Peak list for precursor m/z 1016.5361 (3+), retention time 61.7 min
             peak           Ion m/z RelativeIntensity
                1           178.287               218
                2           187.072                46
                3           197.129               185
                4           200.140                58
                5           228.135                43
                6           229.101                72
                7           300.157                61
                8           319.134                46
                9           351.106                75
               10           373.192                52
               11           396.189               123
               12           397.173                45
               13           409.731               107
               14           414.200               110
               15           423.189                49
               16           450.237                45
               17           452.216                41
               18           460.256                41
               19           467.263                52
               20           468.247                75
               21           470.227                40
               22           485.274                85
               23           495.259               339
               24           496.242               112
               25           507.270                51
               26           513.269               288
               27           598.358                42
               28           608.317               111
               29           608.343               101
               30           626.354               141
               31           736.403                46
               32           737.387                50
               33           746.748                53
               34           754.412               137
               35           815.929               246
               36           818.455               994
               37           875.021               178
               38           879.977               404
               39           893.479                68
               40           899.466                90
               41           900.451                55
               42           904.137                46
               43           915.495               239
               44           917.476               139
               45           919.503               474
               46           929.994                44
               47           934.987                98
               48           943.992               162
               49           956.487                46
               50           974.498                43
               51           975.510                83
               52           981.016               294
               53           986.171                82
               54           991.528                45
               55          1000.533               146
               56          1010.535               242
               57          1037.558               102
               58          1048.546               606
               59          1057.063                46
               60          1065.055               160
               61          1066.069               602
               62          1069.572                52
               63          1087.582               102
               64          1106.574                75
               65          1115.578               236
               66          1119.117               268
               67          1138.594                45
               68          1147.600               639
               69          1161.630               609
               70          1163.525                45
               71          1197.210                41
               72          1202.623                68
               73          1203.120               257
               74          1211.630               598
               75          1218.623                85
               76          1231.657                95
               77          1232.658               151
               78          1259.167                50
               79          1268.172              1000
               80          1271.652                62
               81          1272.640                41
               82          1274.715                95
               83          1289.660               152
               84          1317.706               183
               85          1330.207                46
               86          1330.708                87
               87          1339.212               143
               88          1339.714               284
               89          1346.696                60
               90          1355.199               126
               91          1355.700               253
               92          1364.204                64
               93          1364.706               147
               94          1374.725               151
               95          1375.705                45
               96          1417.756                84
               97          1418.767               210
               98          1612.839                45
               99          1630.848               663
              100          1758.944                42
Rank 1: no peptide assigned

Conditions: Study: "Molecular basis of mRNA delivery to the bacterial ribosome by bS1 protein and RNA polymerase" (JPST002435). Organism: Escherichia coli. The sample: fraction: peptide SEC fraction 6. The peptides result from digestion with trypsin. MS instrument: Orbitrap Fusion Lumos | fragmentation: HCD.